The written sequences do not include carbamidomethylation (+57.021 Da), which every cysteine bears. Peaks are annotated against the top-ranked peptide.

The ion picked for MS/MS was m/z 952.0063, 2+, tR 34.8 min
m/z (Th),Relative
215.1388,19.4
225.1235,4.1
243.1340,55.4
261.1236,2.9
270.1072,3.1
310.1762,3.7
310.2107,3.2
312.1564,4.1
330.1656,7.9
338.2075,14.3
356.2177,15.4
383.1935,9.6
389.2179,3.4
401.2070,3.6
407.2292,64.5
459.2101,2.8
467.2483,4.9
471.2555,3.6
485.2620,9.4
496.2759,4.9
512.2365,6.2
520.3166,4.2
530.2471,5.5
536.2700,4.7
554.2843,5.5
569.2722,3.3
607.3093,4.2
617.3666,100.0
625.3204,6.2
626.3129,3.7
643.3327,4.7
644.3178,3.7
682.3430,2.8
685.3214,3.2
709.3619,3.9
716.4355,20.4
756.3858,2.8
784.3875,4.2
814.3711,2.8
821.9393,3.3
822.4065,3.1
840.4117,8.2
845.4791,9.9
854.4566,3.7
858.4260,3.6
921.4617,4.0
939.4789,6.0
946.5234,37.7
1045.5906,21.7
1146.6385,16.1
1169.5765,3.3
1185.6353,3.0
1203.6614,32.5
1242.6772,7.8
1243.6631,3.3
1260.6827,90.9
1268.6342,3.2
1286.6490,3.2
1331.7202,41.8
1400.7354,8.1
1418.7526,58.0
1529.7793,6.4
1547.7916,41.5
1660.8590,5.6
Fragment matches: 617.3666 -> y5 | 1260.6827 -> y12 | 407.2292 -> y3 | 1418.7526 -> y14 | 243.1340 -> b2 | 1331.7202 -> y13 | 1547.7916 -> y15 | 946.5234 -> y8 | 1203.6614 -> y11 | 1045.5906 -> y9 | 716.4355 -> y6 | 215.1388 -> a2 | 1146.6385 -> y10 | 356.2177 -> b3 | 338.2075 -> b3-H2O | 845.4791 -> y7 | 485.2620 -> b4 | 840.4117 -> b9-H2O | 1400.7354 -> y14-H2O | 330.1656 -> internal IES | 1242.6772 -> y12-H2O | 1529.7793 -> y15-H2O | 625.3204 -> b6-H2O | 939.4789 -> b10-H2O | 554.2843 -> b5-H2O | 467.2483 -> b4-H2O | 643.3327 -> b6 | 520.3166 -> y4 | 225.1235 -> b2-H2O | 312.1564 -> internal IES-H2O | 310.1762 -> y2 | 858.4260 -> b9 | 389.2179 -> y3-H2O | 821.9393 -> y16-H2O++ | 1243.6631 -> y12-NH3 | 1169.5765 -> b12-H2O | 310.2107 -> internal VPL | 1268.6342 -> b13-H2O | 1286.6490 -> b13 | 261.1236 -> internal PY | 682.3430 -> b7-H2O
Match: ELIESAGGTVTEVPLPYK
Estimated probability: 0.99
Modified residues: none; Molecular formula: C86H139N19O29; Matched intensity: 89%; Cleavages seen: 15 of 17; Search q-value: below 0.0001; Protein's organism: Ferrimicrobium acidiphilum; Observed mass: 1901.998 Da

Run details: The sample was sourced from Ferrimicrobium acidiphilum DSM 19497. Experimental condition: strain: DSM 19497; material: cells. Proteins were cut into peptides with trypsin. Instrument and fragmentation method: Orbitrap Fusion, HCD.